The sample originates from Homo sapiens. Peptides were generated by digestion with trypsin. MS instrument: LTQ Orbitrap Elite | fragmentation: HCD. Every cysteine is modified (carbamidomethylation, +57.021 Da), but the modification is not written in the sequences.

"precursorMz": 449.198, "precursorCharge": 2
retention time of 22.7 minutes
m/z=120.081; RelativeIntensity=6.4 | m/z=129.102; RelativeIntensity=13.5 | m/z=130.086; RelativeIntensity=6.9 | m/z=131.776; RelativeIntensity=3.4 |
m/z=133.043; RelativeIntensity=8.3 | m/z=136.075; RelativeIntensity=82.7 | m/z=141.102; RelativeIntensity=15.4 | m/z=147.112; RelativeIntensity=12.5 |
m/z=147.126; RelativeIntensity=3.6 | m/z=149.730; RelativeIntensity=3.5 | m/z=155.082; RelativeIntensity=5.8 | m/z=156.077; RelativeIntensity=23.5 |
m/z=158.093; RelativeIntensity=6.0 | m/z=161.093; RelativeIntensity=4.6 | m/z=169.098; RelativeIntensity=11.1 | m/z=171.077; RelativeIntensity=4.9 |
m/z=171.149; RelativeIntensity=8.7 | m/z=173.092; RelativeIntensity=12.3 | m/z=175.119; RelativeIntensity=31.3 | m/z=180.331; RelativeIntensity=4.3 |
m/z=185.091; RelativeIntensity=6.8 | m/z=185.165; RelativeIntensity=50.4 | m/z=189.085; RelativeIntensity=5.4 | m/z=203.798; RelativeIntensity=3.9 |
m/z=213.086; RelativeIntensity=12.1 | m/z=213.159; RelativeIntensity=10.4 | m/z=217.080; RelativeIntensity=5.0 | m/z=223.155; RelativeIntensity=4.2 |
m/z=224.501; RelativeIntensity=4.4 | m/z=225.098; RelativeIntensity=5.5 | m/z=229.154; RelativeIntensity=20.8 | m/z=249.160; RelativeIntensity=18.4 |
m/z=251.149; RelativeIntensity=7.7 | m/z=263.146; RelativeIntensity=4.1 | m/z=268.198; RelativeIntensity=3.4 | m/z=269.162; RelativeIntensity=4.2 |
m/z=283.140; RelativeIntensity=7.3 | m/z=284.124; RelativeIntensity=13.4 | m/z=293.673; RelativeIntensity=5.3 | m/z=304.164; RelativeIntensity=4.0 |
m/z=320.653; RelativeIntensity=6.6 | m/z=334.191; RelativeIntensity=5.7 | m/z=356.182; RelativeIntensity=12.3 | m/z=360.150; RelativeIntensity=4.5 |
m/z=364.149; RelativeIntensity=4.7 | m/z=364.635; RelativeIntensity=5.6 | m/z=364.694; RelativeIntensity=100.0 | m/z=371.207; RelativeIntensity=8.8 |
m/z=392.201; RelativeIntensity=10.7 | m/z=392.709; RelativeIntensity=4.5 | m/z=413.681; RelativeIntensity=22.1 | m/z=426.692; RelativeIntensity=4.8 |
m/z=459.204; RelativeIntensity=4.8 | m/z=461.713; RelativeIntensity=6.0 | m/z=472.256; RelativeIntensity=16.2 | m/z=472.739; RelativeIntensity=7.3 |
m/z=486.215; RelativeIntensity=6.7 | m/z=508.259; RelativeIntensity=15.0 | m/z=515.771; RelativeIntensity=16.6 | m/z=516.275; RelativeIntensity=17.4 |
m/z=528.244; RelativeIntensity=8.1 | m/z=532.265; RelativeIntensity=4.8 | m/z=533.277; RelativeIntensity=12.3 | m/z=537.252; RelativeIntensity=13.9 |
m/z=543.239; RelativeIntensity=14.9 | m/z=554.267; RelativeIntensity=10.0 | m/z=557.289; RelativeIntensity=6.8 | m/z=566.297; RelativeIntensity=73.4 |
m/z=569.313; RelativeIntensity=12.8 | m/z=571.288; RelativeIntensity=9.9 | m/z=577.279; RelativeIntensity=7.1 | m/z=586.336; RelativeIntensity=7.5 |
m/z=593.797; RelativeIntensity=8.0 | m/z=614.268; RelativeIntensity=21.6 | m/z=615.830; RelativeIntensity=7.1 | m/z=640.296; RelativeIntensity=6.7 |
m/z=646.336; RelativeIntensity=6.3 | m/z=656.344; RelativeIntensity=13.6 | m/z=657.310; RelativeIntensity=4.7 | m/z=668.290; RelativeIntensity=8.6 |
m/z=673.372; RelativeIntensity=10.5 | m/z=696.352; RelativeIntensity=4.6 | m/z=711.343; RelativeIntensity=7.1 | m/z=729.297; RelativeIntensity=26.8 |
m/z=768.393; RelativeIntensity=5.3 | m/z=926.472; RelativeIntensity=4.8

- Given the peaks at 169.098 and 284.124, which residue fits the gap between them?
  Gap: 115.026 | Match: aspartate (D) | Residue mass: 115.027

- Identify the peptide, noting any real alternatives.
  APDAGGCLH
Estimated confidence: confident, 99%

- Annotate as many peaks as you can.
  156.077 is y1, 269.162 is y2, 486.215 is y4, 543.239 is y5, 614.268 is y6, 729.297 is y7, 413.681 is y8++, 169.098 is b2, 284.124 is b3, 251.149 is y2-H2O, 141.102 is a2, 133.043 is imm(C(cam))